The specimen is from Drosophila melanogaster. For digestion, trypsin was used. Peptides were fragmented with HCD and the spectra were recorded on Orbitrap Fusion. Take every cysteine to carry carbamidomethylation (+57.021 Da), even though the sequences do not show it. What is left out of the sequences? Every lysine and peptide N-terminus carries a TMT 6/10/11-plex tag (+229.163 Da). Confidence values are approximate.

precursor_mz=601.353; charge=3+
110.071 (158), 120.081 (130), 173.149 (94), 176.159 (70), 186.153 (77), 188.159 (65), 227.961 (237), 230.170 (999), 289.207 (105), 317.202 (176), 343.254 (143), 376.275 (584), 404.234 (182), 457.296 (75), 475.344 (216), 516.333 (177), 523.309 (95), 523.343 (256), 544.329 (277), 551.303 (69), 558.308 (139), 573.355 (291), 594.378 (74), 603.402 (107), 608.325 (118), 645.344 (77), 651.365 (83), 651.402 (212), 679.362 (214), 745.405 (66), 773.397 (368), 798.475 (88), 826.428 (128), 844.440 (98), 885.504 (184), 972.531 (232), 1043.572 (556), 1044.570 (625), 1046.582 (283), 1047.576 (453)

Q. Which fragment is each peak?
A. 230.170 (whole tag), 376.275 (y1), 475.344 (y2), 558.308 (b3), 603.402 (y3), 645.344 (b4), 745.405 (a5), 773.397 (b5)

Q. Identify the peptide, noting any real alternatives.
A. QAESQIAELQVK - confident

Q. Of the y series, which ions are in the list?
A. y1, y2 and y3.

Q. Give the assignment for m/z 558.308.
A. The signal at m/z 558.308 is annotated b3: the first 3 residues (QAE), charge 1+.